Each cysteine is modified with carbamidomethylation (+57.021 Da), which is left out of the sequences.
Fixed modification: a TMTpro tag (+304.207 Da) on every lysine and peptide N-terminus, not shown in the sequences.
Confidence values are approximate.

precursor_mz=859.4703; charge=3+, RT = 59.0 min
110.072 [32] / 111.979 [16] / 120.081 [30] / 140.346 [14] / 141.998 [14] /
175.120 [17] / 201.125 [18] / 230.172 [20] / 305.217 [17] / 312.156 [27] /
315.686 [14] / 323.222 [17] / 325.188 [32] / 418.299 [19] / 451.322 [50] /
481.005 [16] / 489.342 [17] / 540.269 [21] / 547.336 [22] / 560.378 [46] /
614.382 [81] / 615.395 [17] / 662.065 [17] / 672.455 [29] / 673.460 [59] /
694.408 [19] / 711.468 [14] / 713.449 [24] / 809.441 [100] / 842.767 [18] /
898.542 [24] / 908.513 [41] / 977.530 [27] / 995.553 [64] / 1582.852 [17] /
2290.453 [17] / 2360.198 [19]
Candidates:
1) LEFDVSPLNMDIGQVYK [0.99]
Mods: only the fixed ones
Formula: C105[13C]14H188N22[15N]4O34S
Monoisotopic mass: 2575.3853 Da
Share of listed intensity explained: 53%
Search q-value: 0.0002
Protein: L-aminoadipate-semialdehyde dehydrogenase-phosphopantetheinyl transferase (Aasdhppt, Q9CQF6)
Location: 198-214
Species: Mus musculus
Neutral mass: 2575.389 Da
Order not shown by the fragments: P7-I12, G13-Q14
Marked peaks: b4 = 809.441, y2 = 614.382, b6 = 995.553, y1 = 451.322, b5 = 908.513, int(PLN) = 325.188, immonium F = 120.081, b6-18 = 977.530, y5 = 898.542, y3 = 713.449, b2 = 547.336, b3 = 694.408, b1 = 418.299, tag ion = 305.217

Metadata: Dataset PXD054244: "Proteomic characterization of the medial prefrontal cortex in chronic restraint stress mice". The sample was obtained from Mus musculus. The sample: material: medial prefrontal cortex. Proteins were proteolysed with trypsin. Mass spectrometer: Orbitrap Fusion Lumos.